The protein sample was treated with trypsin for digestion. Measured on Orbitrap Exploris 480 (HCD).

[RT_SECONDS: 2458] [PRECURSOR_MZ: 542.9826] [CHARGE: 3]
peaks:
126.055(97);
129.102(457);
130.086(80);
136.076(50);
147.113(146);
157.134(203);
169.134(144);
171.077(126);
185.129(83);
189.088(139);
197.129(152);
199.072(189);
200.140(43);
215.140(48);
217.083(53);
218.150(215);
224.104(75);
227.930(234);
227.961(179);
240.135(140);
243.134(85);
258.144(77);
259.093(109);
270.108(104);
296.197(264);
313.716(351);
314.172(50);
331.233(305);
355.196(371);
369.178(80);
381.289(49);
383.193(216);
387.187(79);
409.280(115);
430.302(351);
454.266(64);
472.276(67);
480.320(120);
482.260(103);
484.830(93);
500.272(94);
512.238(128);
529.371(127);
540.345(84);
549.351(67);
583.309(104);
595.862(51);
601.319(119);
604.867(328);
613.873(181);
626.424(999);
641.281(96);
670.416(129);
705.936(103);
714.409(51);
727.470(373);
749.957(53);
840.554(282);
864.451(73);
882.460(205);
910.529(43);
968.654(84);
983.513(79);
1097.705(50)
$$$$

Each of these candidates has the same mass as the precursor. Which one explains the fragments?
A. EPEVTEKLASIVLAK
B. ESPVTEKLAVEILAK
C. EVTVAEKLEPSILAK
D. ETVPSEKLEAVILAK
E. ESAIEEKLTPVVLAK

E
How many b and y ions does each candidate match? 4 for A, 5 for B, 4 for C, 3 for D and 17 for E.

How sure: 99%
Peak labels:
ion	m/z
y1	147.113
y2	218.150
y3	331.233
y4	430.302
y5	529.371
y6	626.424
y6²⁺	313.716
y7	727.470
y8	840.554
y9	968.654
y9²⁺	484.830
y10	1097.705
y10²⁺	549.351
y11²⁺	613.873
y12²⁺	670.416
y13²⁺	705.936
b2	217.083
y1-H2O	129.102
y1-NH3	130.086
y2-H2O	200.140
y10-H2O²⁺	540.345
y11-H2O²⁺	604.867
b2-H2O	199.072
b3-H2O	270.108
b4-H2O	383.193
b5-H2O	512.238
b6-H2O	641.281
b8-H2O	882.460
b9-H2O	983.513
a2	189.088
internal AI-CO	157.134
internal PV-CO	169.134
internal AI	185.129
internal PV	197.129
internal LT	215.140
internal EK-H2O	240.135
internal IE	243.134
internal EK	258.144
internal EE	259.093
internal PVV	296.197
internal AIE	314.172
internal EEK-H2O	369.178
internal EEK	387.187
internal PVVL	409.280
internal EKLT	472.276
internal PVVLA	480.320
internal IEEK	500.272